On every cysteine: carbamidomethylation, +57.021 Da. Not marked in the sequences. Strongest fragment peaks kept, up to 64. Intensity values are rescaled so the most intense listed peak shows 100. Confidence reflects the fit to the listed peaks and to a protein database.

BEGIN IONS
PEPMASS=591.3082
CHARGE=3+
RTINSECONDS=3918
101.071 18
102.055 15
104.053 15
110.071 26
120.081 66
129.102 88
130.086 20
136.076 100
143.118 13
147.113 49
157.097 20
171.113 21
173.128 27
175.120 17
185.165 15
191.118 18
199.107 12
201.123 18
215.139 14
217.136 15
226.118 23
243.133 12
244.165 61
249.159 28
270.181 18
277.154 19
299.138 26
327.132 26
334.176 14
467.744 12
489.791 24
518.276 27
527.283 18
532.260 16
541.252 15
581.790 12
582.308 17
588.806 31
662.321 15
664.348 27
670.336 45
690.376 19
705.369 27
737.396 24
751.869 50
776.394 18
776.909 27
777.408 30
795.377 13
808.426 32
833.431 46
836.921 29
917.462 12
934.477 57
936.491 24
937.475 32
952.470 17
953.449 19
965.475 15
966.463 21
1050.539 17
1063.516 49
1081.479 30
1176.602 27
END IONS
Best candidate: VGIYYLETGASMRPSK
How sure: 99%
Formula: C79H126N20O24S
Monoisotopic mass: 1770.8975 Da
Intensity explained: 52%
Bond coverage: 10 of 15
Measured neutral mass: 1770.903 Da
Peaks accounted for: {"102.055": "immonium E", "104.053": "immonium M", "129.102": "a2", "130.086": "y1-NH3", "136.076": "immonium Y", "143.118": "internal GI-CO", "147.113": "y1", "157.097": "b2", "171.113": "internal GI", "215.139": "internal LE-CO", "243.133": "internal LE", "249.159": "internal IY-CO", "270.181": "b3", "277.154": "internal IY", "299.138": "internal YY-CO", "327.132": "internal YY", "334.176": "internal GIY", "467.744": "y9²⁺", "532.260": "y10²⁺", "588.806": "y11²⁺", "670.336": "y12²⁺", "705.369": "y6", "751.869": "y13²⁺", "833.431": "y8", "836.921": "y15²⁺", "934.477": "y9", "1063.516": "y10", "1176.602": "y11"}

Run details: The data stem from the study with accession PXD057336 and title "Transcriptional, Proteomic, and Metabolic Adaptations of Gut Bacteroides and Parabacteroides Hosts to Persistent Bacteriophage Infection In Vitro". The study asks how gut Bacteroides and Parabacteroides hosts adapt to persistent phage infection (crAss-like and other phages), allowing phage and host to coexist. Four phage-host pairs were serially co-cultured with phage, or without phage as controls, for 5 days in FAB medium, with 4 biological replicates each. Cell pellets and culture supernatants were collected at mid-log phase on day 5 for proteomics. Enzyme used for proteolysis: trypsin. Acquisition details: instrument Orbitrap Exploris 480, fragmentation HCD.